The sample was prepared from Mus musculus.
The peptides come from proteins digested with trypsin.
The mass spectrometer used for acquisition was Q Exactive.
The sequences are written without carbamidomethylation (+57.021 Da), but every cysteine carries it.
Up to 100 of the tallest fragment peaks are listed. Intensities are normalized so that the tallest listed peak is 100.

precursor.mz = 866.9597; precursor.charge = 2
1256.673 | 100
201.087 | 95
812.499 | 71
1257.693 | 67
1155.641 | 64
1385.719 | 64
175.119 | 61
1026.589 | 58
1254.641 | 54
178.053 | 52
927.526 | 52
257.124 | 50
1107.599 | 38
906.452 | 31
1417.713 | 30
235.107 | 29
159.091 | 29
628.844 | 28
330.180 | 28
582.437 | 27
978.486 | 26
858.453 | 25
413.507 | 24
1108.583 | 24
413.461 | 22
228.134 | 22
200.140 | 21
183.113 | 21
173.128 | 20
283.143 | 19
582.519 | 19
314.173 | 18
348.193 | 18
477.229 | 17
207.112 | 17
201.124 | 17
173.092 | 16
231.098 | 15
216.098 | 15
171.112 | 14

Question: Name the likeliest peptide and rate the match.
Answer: FSLETEVDLRGPLEK
Match probability: 99%
Other contenders: none

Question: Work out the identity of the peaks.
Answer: 1256.67 y11 | 812.50 y7 | 1155.64 y10 | 1385.72 y12 | 1026.59 y9 | 927.53 y8 | 235.11 b2 | 628.84 y11^2 | 330.18 b3-H2O | 858.45 parent-NH3^2 | 183.11 SL-H2O internal | 173.13 SL-CO internal | 348.19 b3 | 477.23 b4 | 207.11 a2 | 201.12 SL internal | 231.10 ET internal